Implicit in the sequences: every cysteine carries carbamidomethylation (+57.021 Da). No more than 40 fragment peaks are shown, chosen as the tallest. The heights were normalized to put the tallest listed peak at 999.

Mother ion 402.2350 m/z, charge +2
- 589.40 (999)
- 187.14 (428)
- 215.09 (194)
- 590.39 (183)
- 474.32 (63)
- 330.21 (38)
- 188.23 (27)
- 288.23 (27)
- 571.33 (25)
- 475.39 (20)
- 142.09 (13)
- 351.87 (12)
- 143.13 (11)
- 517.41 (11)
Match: TIDSVIR (98%)
Formula: C34H62N10O12
Error: +0.7 ppm
Share of listed intensity explained: 96%
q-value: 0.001
Neutral mass: 802.455 Da
Residues the ladder does not order: T1-I2, S4-V5, I6-R7
Peak assignments: 288.23 is y2, 474.32 is y4, 589.40 is y5, 215.09 is b2, 330.21 is b3, 571.33 is y5-18, 187.14 is a2, 475.39 is y4 M+1, 590.39 is y5 M+1

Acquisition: The study covers Mesomycoplasma hyopneumoniae 232 and Mycoplasma feriruminatoris. Whole-proteome label-free shotgun comparison of a slow-growing mycoplasma (M. hyopneumoniae) and a fast-growing one (M. feriruminatoris) to study proteome features linked to growth rate. Cells of each species were grown in their own medium, lysed with urea or SDS buffer, with two biological replicates per condition and species. Conditions of this sample: strain: 232; material: cells; medium: Hayflick medium without glucose with 0.5% sodium pyruvate; time: 48 h growth. The enzyme used for digestion was trypsin. Acquired on LTQ Orbitrap Velos with CID. MS2 resolution: low (0.5 m/z tolerance).